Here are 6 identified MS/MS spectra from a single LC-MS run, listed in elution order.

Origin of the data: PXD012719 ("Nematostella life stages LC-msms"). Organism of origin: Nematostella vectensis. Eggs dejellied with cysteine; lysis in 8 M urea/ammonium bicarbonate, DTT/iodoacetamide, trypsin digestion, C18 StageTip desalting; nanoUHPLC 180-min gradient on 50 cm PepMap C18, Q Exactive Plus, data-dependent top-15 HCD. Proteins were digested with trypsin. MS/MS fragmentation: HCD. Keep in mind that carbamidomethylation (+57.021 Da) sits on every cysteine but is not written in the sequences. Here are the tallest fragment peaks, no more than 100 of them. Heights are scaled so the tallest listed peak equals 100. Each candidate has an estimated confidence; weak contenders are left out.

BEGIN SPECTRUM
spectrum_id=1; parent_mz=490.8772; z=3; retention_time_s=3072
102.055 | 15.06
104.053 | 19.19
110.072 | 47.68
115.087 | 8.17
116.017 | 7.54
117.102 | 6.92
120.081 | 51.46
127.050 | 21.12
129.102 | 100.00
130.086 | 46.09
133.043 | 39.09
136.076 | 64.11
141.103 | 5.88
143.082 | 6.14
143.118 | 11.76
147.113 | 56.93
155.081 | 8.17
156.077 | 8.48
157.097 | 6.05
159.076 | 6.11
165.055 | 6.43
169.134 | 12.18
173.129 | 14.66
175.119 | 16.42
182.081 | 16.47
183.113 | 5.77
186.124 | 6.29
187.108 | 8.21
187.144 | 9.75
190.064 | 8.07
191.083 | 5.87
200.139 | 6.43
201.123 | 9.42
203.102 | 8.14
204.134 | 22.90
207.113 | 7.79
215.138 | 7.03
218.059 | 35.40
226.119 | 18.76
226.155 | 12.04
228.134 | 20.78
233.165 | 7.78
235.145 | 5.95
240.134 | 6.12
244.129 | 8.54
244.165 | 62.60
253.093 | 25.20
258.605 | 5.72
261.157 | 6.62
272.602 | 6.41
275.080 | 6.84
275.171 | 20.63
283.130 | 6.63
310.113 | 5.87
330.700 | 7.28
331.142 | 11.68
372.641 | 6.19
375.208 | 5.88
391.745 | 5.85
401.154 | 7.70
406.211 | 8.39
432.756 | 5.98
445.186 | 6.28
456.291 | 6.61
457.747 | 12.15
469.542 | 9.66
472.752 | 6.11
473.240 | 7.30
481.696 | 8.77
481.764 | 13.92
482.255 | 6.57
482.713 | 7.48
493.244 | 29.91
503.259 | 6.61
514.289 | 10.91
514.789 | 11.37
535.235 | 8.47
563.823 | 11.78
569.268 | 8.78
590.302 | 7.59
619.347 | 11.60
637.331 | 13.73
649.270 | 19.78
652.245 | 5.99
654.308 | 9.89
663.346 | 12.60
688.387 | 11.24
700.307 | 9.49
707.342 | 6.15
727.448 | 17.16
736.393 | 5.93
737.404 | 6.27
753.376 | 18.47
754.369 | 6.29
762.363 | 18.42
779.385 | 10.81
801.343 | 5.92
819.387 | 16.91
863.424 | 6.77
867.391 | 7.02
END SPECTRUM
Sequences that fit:
  M[Oxidation]CYHAEGISMAGK 0.98
Elemental formula: C60H95N17O20S3
Cleavages seen: 7 of 12
Species: Nematostella vectensis
Fragment annotation:
* 147.113 = y1 +K
* 204.134 = y2 +G
* 275.171 = y3 +A
* 406.211 = y4 +M
* 493.244 = y5 +S
* 663.346 = y7 +GI
* 863.424 = y9 +AE
* 129.102 = y1-H2O
* 130.086 = y1-NH3
* 186.124 = y2-H2O
* 187.108 = y2-NH3
* 469.542 = prec-CH4SO 3+
* 102.055 = imm E
* 104.053 = imm M
* 110.072 = imm H
* 133.043 = imm C(cam)
* 136.076 = imm Y

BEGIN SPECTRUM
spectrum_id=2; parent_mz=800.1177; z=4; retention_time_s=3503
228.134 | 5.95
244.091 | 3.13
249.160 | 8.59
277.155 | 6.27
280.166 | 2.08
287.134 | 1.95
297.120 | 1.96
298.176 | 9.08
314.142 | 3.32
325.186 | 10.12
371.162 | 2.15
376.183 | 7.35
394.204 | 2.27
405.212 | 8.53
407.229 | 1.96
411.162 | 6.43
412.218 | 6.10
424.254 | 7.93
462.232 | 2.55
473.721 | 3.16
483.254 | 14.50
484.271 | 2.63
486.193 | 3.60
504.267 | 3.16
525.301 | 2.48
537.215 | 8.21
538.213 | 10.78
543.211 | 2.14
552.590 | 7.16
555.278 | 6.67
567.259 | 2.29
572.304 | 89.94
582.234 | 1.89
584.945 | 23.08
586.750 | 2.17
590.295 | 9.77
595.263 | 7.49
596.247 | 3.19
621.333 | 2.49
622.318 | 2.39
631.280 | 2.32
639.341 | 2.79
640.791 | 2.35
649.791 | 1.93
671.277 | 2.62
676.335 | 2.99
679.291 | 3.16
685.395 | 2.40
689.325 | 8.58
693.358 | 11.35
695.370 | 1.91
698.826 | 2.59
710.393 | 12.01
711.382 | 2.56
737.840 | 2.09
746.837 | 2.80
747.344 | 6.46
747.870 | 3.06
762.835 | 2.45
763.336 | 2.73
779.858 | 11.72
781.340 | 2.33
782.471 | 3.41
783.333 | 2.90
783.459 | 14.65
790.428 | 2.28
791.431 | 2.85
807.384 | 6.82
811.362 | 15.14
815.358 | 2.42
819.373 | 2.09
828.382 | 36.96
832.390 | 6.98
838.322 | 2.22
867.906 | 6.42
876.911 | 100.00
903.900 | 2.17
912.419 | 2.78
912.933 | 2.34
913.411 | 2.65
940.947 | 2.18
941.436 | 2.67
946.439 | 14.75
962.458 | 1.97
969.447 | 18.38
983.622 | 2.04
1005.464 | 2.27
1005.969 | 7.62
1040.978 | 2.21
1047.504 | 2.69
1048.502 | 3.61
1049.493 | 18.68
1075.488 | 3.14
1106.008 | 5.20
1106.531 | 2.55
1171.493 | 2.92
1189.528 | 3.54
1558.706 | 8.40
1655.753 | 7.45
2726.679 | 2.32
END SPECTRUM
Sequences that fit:
  LYQGQGGQGGEGGAGGAPPPEEEKPTEDKDEL 0.99
Elemental formula: C134H205N37O54
Cleavages seen: 18 of 31
Species: Nematostella vectensis
Fragment annotation:
* 504.267 = y4
* 473.721 = y8 2+
* 1558.706 = y13
* 779.858 = y13 2+
* 1655.753 = y14 +P
* 828.382 = y14 2+
* 552.590 = y14 3+
* 876.911 = y15 2+ +P
* 584.945 = y15 3+
* 912.419 = y16 2+ +A
* 940.947 = y17 2+ +G
* 969.447 = y18 2+ +G
* 689.325 = y20 3+ +GA
* 277.155 = b2 +LY
* 405.212 = b3 +Q
* 462.232 = b4 +G
* 590.295 = b5 +Q
* 832.390 = b8 +GGQ
* 946.439 = b10 +GG
* 1075.488 = b11 +E
* 1189.528 = b13 +GG
* 941.436 = b29 3+
* 819.373 = y14-H2O 2+
* 867.906 = y15-H2O 2+
* 903.900 = y16-NH3 2+
* 815.358 = b8-NH3
* 1171.493 = b13-H2O
* 249.160 = a2
* 244.091 = int GGE
* 679.291 = int PPPEEE

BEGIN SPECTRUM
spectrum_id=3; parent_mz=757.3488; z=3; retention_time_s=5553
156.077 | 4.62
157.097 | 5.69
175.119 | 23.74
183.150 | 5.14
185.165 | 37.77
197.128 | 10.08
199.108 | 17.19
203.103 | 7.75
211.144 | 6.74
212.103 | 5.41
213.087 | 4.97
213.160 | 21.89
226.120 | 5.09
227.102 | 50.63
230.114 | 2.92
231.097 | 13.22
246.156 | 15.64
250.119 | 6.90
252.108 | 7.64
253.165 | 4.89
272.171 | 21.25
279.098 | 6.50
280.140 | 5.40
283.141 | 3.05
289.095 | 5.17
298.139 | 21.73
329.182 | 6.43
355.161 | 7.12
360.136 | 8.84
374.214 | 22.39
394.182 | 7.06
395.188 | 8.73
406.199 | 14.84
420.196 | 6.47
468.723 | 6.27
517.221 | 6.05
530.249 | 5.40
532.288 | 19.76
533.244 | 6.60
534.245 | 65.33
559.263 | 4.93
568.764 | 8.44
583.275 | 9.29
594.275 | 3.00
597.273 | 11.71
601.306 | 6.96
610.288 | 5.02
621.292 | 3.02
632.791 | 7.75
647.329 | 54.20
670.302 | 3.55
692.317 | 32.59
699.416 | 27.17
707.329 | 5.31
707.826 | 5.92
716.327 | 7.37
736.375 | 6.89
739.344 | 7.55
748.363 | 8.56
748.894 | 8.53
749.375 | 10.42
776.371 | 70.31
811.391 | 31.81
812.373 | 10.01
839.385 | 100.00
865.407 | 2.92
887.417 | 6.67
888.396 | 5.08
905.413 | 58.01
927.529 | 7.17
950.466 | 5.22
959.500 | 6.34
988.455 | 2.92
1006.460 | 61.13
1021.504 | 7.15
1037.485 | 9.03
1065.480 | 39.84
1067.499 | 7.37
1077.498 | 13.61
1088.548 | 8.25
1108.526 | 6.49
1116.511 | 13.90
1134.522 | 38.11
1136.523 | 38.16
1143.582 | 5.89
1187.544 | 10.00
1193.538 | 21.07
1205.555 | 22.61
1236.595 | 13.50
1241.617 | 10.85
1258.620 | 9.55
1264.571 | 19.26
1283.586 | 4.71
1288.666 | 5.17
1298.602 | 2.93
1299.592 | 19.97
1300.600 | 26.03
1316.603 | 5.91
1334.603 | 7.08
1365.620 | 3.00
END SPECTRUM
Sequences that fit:
  LRFDCFPEAGATEELCQAR 0.99
Elemental formula: C96H148N28O32S2
Cleavages seen: 15 of 18
Species: Nematostella vectensis
Fragment annotation:
* 175.119 = y1 +R
* 246.156 = y2 +A
* 374.214 = y3 +Q
* 534.245 = y4 +C
* 647.329 = y5 +L
* 776.371 = y6 +E
* 905.413 = y7 +E
* 1006.460 = y8 +T
* 1077.498 = y9 +A
* 1134.522 = y10 +G
* 1205.555 = y11 +A
* 1334.603 = y12 +E
* 716.327 = y13 2+ +P
* 532.288 = b4
* 692.317 = b5 +C
* 839.385 = b6 +F
* 420.196 = b6 2+
* 468.723 = b7 2+ +P
* 1065.480 = b8 +E
* 533.244 = b8 2+
* 1136.523 = b9 +A
* 568.764 = b9 2+
* 1193.538 = b10 +G
* 597.273 = b10 2+
* 1264.571 = b11 +A
* 632.791 = b11 2+
* 1365.620 = b12 +T
* 517.221 = y4-NH3
* 988.455 = y8-H2O
* 530.249 = y9-H2O 2+
* 1116.511 = y10-H2O
* 1187.544 = y11-H2O
* 594.275 = y11-H2O 2+
* 707.329 = y13-H2O 2+
* 253.165 = b2-NH3
* 811.391 = a6
* 1037.485 = a8
* 1108.526 = a9
* 199.108 = int PE-CO
* 203.103 = int TE-CO
* 212.103 = int GAT-H2O
* 213.087 = int TE-H2O
* 227.102 = int PE
* 230.114 = int GAT
* 231.097 = int TE
* 289.095 = int CQ
* 298.139 = int PEA
* 355.161 = int PEAG
* 360.136 = int CQA
* 707.826 = y13-H2O 2+ 13C

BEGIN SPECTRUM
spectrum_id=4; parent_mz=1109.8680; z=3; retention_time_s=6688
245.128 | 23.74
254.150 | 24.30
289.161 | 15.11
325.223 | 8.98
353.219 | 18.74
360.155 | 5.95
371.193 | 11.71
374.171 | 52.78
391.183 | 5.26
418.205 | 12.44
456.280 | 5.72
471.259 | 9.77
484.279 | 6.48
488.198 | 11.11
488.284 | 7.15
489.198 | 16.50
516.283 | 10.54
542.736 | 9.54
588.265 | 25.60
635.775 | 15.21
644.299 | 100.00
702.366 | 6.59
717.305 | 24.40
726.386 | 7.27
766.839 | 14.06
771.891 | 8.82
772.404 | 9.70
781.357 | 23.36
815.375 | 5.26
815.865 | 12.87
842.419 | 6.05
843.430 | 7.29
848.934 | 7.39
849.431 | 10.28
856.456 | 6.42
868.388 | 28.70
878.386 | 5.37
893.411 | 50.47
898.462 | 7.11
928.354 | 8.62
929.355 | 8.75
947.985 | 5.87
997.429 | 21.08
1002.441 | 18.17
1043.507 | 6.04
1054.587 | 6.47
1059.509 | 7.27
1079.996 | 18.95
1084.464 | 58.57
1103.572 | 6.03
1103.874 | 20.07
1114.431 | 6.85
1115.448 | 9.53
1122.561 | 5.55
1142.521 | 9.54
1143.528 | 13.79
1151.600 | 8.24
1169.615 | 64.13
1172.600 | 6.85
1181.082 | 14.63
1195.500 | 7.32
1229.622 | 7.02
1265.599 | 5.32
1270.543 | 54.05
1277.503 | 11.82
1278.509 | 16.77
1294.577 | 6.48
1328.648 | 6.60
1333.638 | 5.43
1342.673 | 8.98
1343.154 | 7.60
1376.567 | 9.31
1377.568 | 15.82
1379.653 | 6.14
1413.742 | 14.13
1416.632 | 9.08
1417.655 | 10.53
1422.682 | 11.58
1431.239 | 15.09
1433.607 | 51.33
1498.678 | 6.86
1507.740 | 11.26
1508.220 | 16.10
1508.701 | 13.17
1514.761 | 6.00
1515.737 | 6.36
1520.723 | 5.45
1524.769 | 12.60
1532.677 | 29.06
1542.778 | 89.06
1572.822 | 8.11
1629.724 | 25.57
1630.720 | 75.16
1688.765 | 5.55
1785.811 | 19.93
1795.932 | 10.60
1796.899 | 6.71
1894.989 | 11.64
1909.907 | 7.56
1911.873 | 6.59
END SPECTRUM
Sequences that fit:
  EAIGLSEVRVDPFEPGVVYWSESHPEEGGR 0.99
Elemental formula: C148H219N39O49
Cleavages seen: 18 of 29
Species: Nematostella vectensis
Fragment annotation:
* 289.161 = y3 +GGR
* 418.205 = y4 +E
* 644.299 = y6 +PE
* 781.357 = y7 +H
* 391.183 = y7 2+
* 868.388 = y8 +S
* 997.429 = y9 +E
* 1084.464 = y10 +S
* 542.736 = y10 2+
* 1270.543 = y11 +W
* 635.775 = y11 2+
* 1433.607 = y12 +Y
* 717.305 = y12 2+
* 1532.677 = y13 +V
* 766.839 = y13 2+
* 1688.765 = y15 +GV
* 1785.811 = y16 +P
* 893.411 = y16 2+
* 1079.996 = y19 2+ +PFE
* 371.193 = b4
* 484.279 = b5 +L
* 1054.587 = b10
* 1169.615 = b11 +D
* 1413.742 = b13 +PF
* 1542.778 = b14 +E
* 771.891 = b14 2+
* 848.934 = b16 2+ +PG
* 1795.932 = b17 +V
* 898.462 = b17 2+
* 1894.989 = b18 +V
* 1122.561 = b20 2+ +YW
* 1151.600 = b11-H2O
* 1524.769 = b14-H2O
* 1265.599 = b23-NH3 2+
* 1333.638 = b24-H2O 2+
* 456.280 = a5
* 1103.874 = prec-H2O 3+
* 245.128 = int PF
* 254.150 = int PGV
* 353.219 = int PGVV
* 360.155 = int DPF
* 374.171 = int PFE
* 489.198 = int DPFE
* 516.283 = int PGVVY
* 849.431 = b16 2+ 13C

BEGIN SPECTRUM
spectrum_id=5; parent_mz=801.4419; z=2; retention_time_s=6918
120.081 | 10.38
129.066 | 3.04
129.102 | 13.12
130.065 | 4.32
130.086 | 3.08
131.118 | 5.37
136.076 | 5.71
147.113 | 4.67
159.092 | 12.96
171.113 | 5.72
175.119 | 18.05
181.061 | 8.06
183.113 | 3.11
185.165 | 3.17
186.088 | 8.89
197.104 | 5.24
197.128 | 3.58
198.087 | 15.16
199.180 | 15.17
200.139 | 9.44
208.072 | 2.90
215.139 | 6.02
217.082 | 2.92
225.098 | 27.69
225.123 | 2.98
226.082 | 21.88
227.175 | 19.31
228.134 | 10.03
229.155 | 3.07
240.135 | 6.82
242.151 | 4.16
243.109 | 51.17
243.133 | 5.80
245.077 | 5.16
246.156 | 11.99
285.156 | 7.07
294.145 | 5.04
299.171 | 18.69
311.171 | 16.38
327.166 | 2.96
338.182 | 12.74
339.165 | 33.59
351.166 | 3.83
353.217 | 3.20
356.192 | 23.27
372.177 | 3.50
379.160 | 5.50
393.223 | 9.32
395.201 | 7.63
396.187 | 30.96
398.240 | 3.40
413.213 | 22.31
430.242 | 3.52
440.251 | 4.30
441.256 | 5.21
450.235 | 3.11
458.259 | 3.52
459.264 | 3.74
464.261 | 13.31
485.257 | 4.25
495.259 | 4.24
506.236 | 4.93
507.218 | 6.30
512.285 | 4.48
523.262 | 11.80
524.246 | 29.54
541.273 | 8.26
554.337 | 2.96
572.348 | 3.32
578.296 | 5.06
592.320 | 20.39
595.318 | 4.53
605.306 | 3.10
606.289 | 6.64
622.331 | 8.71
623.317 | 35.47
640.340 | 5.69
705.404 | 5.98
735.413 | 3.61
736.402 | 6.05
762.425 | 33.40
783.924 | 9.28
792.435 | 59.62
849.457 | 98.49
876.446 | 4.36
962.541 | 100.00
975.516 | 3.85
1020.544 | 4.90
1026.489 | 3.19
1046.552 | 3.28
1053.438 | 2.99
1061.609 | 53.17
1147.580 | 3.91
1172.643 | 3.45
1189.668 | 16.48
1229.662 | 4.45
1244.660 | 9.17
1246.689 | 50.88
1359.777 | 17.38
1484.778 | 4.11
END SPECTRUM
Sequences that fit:
  QNLGQVISGIQAFAR 0.99
Elemental formula: C70H116N22O21
Cleavages seen: 13 of 14
Species: Nematostella vectensis
Fragment annotation:
* 175.119 = y1 +R
* 246.156 = y2 +A
* 393.223 = y3 +F
* 464.261 = y4 +A
* 592.320 = y5 +Q
* 705.404 = y6 +I
* 762.425 = y7 +G
* 849.457 = y8 +S
* 962.541 = y9 +I
* 1061.609 = y10 +V
* 1189.668 = y11 +Q
* 1246.689 = y12 +G
* 1359.777 = y13 +L
* 243.109 = b2 +QN
* 356.192 = b3 +L
* 413.213 = b4 +G
* 541.273 = b5 +Q
* 640.340 = b6 +V
* 1172.643 = y11-NH3
* 1229.662 = y12-NH3
* 225.098 = b2-H2O
* 226.082 = b2-NH3
* 338.182 = b3-H2O
* 339.165 = b3-NH3
* 395.201 = b4-H2O
* 396.187 = b4-NH3
* 523.262 = b5-H2O
* 524.246 = b5-NH3
* 622.331 = b6-H2O
* 623.317 = b6-NH3
* 735.413 = b7-H2O
* 736.402 = b7-NH3
* 792.435 = prec-H2O 2+
* 171.113 = int LG
* 186.088 = int GQ
* 200.139 = int NL-CO
* 228.134 = int NL
* 242.151 = int IQ
* 285.156 = int NLG
* 299.171 = int LGQ
* 398.240 = int LGQV
* 120.081 = imm F

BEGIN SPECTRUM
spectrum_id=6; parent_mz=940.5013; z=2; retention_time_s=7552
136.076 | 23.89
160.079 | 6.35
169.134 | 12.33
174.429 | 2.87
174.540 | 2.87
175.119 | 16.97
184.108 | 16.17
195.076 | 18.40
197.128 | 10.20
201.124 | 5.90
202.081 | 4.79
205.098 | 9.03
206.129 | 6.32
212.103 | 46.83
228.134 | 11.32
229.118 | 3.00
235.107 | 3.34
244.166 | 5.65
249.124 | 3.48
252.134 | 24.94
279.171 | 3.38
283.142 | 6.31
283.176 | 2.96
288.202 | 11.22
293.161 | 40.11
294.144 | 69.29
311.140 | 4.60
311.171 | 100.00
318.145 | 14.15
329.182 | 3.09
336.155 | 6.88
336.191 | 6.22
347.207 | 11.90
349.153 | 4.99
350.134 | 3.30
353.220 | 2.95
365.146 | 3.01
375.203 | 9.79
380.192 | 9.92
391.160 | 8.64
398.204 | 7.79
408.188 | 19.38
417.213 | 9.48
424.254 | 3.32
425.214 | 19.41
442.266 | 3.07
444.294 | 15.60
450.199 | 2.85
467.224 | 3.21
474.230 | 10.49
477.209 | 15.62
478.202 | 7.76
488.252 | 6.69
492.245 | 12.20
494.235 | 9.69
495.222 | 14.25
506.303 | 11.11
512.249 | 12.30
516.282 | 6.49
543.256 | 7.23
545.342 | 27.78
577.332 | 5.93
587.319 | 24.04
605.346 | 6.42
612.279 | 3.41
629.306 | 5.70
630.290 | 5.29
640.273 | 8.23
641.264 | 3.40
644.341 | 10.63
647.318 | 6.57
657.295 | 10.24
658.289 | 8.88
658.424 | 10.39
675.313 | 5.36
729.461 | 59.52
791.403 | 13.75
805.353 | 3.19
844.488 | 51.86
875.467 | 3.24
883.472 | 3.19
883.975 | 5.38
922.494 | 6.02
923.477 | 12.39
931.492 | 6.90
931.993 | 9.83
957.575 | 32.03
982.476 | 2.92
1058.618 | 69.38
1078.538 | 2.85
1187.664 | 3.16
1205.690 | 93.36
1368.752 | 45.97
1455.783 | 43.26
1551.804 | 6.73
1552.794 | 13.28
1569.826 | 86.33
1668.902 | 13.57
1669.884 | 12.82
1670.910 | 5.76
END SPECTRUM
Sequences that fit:
  NPVNSYFTIDAITGVIR 0.99
Elemental formula: C85H134N22O26
Cleavages seen: 15 of 16
Fragment annotation:
* 175.119 = y1 +R
* 288.202 = y2 +I
* 444.294 = y4 +GV
* 545.342 = y5 +T
* 658.424 = y6 +I
* 729.461 = y7 +A
* 844.488 = y8 +D
* 957.575 = y9 +I
* 1058.618 = y10 +T
* 1205.690 = y11 +F
* 1368.752 = y12 +Y
* 1455.783 = y13 +S
* 1569.826 = y14 +N
* 1668.902 = y15 +V
* 883.472 = y16 2+ +P
* 212.103 = b2 +NP
* 311.171 = b3 +V
* 425.214 = b4 +N
* 512.249 = b5 +S
* 675.313 = b6 +Y
* 1551.804 = y14-H2O
* 1552.794 = y14-NH3
* 195.076 = b2-NH3
* 293.161 = b3-H2O
* 294.144 = b3-NH3
* 408.188 = b4-NH3
* 494.235 = b5-H2O
* 495.222 = b5-NH3
* 657.295 = b6-H2O
* 658.289 = b6-NH3
* 805.353 = b7-NH3
* 184.108 = a2
* 283.176 = a3
* 647.318 = a6
* 931.492 = prec-H2O 2+
* 931.993 = prec-NH3 2+
* 169.134 = int PV-CO
* 197.128 = int PV
* 201.124 = int ID-CO
* 202.081 = int NS
* 229.118 = int ID
* 249.124 = int FT
* 283.142 = int YF-CO
* 311.140 = int YF
* 365.146 = int NSY
* 398.204 = int PVNS
* 136.076 = imm Y
* 883.975 = y16 2+ 13C